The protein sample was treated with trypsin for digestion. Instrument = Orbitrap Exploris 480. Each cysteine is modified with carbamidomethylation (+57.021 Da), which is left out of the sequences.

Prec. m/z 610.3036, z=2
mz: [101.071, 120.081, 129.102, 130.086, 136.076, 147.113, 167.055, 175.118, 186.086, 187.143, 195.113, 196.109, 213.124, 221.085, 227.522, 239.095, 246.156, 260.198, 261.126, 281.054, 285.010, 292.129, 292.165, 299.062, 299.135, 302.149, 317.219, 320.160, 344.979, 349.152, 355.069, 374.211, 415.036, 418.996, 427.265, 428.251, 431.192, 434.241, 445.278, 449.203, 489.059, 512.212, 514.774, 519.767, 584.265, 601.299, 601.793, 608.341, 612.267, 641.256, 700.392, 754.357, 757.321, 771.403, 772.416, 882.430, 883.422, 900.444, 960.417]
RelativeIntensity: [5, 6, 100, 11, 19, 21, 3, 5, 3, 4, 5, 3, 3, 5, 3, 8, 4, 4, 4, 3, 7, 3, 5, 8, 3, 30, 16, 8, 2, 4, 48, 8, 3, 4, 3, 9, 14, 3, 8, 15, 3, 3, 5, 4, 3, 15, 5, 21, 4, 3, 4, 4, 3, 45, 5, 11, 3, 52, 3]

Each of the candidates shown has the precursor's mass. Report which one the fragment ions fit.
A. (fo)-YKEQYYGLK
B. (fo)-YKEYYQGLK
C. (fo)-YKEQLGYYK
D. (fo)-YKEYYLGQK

B, i.e. (fo)-YKEYYQGLK. Match counts for b and y ions: 9 for A, 12 for B, 6 for C and 9 for D.

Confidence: 0.90
Fragment assignments:
ion	m/z
y_1	147.11
y_2	260.20
y_3	317.22
y_4	445.28
y_5	608.34
y_6	771.40
y_7	900.44
y_8++	514.77
b_2	320.16
b_3	449.20
b_4	612.27
b_7	960.42
y_1-H2O	129.10
y_1-NH3	130.09
y_4-H2O	427.27
y_4-NH3	428.25
y_7-H2O	882.43
y_7-NH3	883.42
b_2-H2O	302.15
b_3-H2O	431.19
b_5-H2O	757.32
a_2	292.17
parent-H2O++	601.30
parent-NH3++	601.79
int(QG)	186.09
int(YQ)	292.13
int(YQG)	349.15
int(YYQG)	512.21
imm Q	101.07
imm Y	136.08